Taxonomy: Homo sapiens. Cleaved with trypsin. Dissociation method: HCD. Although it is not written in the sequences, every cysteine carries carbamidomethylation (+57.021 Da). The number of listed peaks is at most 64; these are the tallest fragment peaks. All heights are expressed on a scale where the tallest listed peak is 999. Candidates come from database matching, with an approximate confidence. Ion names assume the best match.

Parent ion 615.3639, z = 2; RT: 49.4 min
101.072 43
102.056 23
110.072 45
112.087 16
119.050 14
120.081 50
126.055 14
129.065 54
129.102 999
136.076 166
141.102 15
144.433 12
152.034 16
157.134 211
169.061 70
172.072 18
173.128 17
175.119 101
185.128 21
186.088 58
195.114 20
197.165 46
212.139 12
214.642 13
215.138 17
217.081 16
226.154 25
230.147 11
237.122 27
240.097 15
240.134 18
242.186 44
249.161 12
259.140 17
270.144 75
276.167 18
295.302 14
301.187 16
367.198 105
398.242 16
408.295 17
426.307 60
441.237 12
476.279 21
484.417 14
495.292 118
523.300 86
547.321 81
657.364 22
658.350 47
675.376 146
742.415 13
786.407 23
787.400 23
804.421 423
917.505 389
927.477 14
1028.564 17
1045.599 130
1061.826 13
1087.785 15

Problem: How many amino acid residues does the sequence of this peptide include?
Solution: It contains 11 residues.

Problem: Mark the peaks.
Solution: {"175.12": "y1 +R", "276.17": "y2 +T", "476.28": "y4 +SL", "547.32": "y5 +A", "675.38": "y6 +Q", "804.42": "y7 +E", "917.51": "y8 +I", "1045.60": "y9 +K", "523.30": "y9++", "185.13": "b2 +AI", "426.31": "b4 +KI", "259.14": "y2-NH3", "657.36": "y6-H2O", "658.35": "y6-NH3", "786.41": "y7-H2O", "787.40": "y7-NH3", "1028.56": "y9-NH3", "408.30": "b4-H2O", "157.13": "a2", "215.14": "internal LT", "242.19": "internal IK", "101.07": "immonium Q", "102.06": "immonium E", "112.09": "immonium R-NH3"}

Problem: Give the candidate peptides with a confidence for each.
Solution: AIKIEQASLTR (confidence 0.99)

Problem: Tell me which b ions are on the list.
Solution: b2 and b4.